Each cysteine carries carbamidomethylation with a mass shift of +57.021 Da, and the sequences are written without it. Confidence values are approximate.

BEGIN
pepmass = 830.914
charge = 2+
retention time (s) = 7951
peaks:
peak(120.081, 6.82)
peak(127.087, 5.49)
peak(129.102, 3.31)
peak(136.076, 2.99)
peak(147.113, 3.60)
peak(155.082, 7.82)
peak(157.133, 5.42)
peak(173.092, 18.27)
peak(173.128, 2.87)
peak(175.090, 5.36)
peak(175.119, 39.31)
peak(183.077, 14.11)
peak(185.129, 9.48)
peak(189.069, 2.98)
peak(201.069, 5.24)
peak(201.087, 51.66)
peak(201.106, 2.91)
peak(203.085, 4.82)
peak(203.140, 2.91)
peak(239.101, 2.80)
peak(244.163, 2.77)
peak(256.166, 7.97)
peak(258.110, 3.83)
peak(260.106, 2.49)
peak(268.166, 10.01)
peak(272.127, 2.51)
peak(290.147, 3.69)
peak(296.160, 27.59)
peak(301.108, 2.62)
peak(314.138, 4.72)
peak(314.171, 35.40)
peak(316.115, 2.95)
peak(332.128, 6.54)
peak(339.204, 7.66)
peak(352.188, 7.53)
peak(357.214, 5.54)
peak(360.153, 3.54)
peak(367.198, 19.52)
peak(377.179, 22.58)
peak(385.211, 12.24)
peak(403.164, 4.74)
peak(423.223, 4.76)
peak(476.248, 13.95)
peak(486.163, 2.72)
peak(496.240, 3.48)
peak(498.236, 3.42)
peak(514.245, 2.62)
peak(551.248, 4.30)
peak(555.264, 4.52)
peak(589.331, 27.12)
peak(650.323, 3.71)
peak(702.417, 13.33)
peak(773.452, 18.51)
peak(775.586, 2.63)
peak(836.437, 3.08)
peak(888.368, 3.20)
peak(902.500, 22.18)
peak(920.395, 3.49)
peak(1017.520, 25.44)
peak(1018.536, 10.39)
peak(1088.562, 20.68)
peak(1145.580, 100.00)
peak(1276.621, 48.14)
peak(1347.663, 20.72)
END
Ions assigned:
  175.119 y1
  290.147 y2
  377.179 y3
  476.248 y4
  589.331 y5
  702.417 y6
  773.452 y7
  902.500 y8
  1017.520 y9
  1088.562 y10
  1145.580 y11
  1276.621 y12
  1347.663 y13
  201.087 b2
  314.171 b3
  385.211 b4
  360.153 y3-NH3
  183.077 b2-H2O
  296.160 b3-H2O
  367.198 b4-H2O
  498.236 b5-H2O
  555.264 b6-H2O
  173.092 a2
  357.214 a4
  157.133 int(AL-CO)
  175.090 int(AM-CO)
  185.129 int(AL)
  189.069 int(MG)
  203.085 int(AM)
  256.166 int(ALA)
  260.106 int(AMG)
  316.115 int(ADE)
Proposed peptide: EALAMGADEAILVSDR 0.99
Modifications: none
Chemical formula: C69H117N19O26S
Theoretical neutral mass: 1659.8138 Da
Explained intensity: 81%
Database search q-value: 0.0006
Residues whose order the peaks leave open: E1-A2

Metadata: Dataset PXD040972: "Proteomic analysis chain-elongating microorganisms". Experimental condition: organism: Clostridium kluyveri-dominated enrichment culture; material: cell pellet; medium: mineral medium. For digestion, trypsin was used. Spectra were recorded on Q Exactive using HCD fragmentation.